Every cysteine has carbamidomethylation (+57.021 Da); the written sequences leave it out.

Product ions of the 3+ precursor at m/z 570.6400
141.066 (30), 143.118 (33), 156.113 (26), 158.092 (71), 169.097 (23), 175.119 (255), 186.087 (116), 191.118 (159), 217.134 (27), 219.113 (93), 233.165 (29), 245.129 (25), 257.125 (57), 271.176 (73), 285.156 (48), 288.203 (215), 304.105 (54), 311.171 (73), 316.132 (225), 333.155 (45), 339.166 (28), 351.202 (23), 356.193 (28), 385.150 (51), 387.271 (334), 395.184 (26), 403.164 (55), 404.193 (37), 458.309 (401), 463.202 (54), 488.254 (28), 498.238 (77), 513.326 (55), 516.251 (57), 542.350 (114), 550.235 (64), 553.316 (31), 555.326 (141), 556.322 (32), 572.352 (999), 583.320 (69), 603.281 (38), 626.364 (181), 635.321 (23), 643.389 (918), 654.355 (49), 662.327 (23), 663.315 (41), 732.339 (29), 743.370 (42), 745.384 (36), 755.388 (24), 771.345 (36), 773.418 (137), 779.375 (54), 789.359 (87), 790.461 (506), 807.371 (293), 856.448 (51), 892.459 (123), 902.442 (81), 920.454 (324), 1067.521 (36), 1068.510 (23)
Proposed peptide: FPAM[Oxidation]SLSGLFANAVLR
Estimated probability: 0.98
PTMs: oxidation on M4
Precursor mass error: +0.6 ppm
Share of listed intensity explained: 85%
Precursor neutral mass: 1708.898 Da
Residues whose order the peaks leave open: F1-P2, A3-M4, S7-G8
Fragment ions: 158.092 [y_1-NH3] | 169.097 [internal PA] | 175.119 [y_1] | 186.087 [internal AN] | 191.118 [internal FA-CO] | 217.134 [a_2] | 219.113 [internal FA] | 245.129 [b_2] | 257.125 [internal ANA] | 271.176 [y_2-NH3] | 285.156 [internal NAV] | 288.203 [y_2] | 316.132 [internal PAM[Oxidation]] | 333.155 [internal FAN] | 356.193 [internal ANAV] | 387.271 [y_3] | 403.164 [internal PAM[Oxidation]S] | 404.193 [internal FANA] | 458.309 [y_4] | 463.202 [b_4] | 516.251 [internal PAM[Oxidation]SL] | 550.235 [b_5] | 555.326 [y_5-NH3] | 572.352 [y_5] | 603.281 [internal PAM[Oxidation]SLS] | 626.364 [y_6-NH3] | 635.321 [a_6] | 643.389 [y_6] | 663.315 [b_6] | 732.339 [b_7-H2O] | 743.370 [b_8-CH4SO] | 779.375 [a_8] | 789.359 [b_8-H2O] | 790.461 [y_7] | 807.371 [b_8] | 892.459 [a_9] | 902.442 [b_9-H2O] | 920.454 [b_9] | 1067.521 [b_10]

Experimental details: The origin of the sample is Bos taurus. Sample details: material: anterior pituitary; time: 21 weeks of age. Peptides were produced with trypsin as the protease. Acquisition: HCD on Q Exactive HF.